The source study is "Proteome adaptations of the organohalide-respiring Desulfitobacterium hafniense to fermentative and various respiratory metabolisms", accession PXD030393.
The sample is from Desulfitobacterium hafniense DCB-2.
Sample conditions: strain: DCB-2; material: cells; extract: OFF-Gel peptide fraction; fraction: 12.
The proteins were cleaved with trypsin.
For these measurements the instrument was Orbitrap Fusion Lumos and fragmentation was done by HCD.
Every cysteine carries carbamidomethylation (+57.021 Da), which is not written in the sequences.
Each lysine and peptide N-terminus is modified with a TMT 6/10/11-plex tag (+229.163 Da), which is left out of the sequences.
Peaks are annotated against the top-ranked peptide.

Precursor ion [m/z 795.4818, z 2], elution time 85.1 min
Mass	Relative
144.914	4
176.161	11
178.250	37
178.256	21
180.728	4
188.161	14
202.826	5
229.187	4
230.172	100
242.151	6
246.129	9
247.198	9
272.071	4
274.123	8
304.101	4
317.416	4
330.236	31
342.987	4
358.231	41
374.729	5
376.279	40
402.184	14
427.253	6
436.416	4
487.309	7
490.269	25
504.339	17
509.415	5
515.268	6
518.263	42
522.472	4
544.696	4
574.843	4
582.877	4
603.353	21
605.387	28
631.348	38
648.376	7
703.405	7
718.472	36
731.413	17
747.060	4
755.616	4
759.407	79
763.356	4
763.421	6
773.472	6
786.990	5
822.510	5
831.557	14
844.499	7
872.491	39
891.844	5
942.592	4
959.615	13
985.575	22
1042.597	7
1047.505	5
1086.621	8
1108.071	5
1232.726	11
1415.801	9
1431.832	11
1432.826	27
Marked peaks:
- 376.279: y1 +K
- 504.339: y2 +Q
- 605.387: y3 +T
- 718.472: y4 +L
- 831.557: y5 +I
- 959.615: y6 +Q
- 1232.726: y8 +CI
- 358.231: b1 +Q
- 518.263: b2 +C
- 631.348: b3 +I
- 759.407: b4 +Q
- 872.491: b5 +I
- 985.575: b6 +L
- 1086.621: b7 +T
- 487.309: y2-NH3
- 942.592: y6-NH3
- 330.236: a1
- 490.269: a2
- 603.353: a3
- 731.413: a4
- 844.499: a5
- 242.151: int(IQ)
- 246.129: int(CI-CO)
- 274.123: int(CI)
- 402.184: int(CIQ)
- 515.268: int(CIQI)
- 230.172: intact tag
Ranking: {"QCIQILTQK": "99%"}
Mods: only the fixed ones
Theoretical neutral mass: 1588.9376 Da
Explained intensity: 71%
Bond coverage: 8 of 8
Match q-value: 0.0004
Protein match: Phosphoribosylformylglycinamidine synthase (Dhaf_1471, B8FNZ8)
Residues: 104-112
Taxon: Desulfitobacterium hafniense
Neutral mass: 1588.949 Da
Order not shown by the fragments: none